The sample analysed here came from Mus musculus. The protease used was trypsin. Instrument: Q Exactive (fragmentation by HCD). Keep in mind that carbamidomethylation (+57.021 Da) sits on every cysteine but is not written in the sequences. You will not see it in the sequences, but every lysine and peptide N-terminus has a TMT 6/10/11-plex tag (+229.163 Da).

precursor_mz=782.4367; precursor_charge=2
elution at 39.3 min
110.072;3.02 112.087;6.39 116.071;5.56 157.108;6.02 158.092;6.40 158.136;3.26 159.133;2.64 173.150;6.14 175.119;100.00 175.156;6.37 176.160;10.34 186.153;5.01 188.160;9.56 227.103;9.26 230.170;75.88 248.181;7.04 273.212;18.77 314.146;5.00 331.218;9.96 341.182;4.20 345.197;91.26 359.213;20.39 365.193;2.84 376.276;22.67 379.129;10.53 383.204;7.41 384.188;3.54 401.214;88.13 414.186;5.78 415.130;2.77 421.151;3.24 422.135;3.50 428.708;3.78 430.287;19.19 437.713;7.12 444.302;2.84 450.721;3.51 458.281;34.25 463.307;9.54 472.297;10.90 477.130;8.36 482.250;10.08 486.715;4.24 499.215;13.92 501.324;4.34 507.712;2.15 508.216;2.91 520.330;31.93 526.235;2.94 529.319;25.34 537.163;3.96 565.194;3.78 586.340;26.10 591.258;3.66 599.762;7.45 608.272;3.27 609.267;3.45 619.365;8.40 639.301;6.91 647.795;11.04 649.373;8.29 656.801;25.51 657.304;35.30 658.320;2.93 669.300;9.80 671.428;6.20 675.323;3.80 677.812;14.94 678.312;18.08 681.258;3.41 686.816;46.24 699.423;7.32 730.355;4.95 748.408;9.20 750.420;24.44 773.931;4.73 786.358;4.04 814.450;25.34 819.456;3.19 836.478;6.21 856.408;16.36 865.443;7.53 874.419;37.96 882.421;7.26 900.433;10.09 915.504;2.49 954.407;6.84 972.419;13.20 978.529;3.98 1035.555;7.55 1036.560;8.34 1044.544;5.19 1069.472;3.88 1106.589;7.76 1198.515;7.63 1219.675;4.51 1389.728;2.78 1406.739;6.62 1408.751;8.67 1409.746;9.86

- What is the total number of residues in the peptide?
  Its length is 11 residues.

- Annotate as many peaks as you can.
  230.170 -> tag ion, 345.197 -> b1, 376.276 -> y1, 430.287 -> a2, 458.281 -> b2, 463.307 -> y2, 501.324 -> a3, 520.330 -> y3, 529.319 -> b3, 586.340 -> b4, 649.373 -> y4, 671.428 -> a5, 699.423 -> b5, 750.420 -> y5, 814.450 -> b6, 865.443 -> y6, 915.504 -> b7, 978.529 -> y7, 1035.555 -> y8, 1036.560 -> y8 13C, 1044.544 -> b8, 1106.589 -> y9, 1219.675 -> y10

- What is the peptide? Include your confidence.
  DIAGLDTEGSK
Reliability: almost certain, 99%

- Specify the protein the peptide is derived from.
  C-Jun-amino-terminal kinase-interacting protein 4 (Spag9, Q58A65), residues 715 to 725.